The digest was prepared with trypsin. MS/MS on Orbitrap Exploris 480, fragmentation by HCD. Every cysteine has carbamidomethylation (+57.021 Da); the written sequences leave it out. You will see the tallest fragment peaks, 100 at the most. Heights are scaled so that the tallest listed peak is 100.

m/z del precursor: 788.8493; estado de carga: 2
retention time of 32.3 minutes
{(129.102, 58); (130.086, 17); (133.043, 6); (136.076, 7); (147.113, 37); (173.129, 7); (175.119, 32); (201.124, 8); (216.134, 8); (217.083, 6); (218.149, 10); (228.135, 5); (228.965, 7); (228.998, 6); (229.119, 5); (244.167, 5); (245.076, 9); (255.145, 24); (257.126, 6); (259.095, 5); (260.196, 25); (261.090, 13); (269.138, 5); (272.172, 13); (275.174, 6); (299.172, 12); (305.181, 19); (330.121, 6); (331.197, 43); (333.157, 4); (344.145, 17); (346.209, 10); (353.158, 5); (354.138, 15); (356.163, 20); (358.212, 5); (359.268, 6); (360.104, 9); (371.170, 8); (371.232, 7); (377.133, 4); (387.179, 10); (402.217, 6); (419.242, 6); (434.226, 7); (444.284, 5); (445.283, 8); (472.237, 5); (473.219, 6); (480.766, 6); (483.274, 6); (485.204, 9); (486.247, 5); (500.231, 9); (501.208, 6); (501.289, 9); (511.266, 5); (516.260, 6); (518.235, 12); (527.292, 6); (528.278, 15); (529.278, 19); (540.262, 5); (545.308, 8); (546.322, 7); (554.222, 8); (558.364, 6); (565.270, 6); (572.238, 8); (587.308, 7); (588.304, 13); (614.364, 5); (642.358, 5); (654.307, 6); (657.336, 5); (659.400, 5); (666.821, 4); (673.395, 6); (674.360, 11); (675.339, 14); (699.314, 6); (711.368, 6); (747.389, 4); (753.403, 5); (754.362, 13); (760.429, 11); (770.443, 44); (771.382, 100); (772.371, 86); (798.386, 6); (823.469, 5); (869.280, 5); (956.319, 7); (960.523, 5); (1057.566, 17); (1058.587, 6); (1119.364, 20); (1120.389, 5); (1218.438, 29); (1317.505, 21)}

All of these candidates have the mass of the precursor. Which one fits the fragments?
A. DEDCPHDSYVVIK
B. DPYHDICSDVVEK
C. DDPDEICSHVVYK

Selected: A, DEDCPHDSYVVIK. Matched b and y fragment ions: 16 for A, 2 for B and 1 for C.

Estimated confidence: 0.99
Annotated peaks:
y1-18 129.102
y1-17 130.086
C(cam) immonium 133.043
Y immonium 136.076
y1 147.113
a2 217.083
b2 245.076
y2 260.196
y6-17(2+) 346.209
y3 359.268
b3 360.104
y8(2+) 480.766
y9(2+) 529.278
y11(2+) 666.821
int. PHDSYV 699.314
y7 823.469
b7 869.280
b8 956.319
y8 960.523
y9 1057.566
b9 1119.364
b10 1218.438
b11 1317.505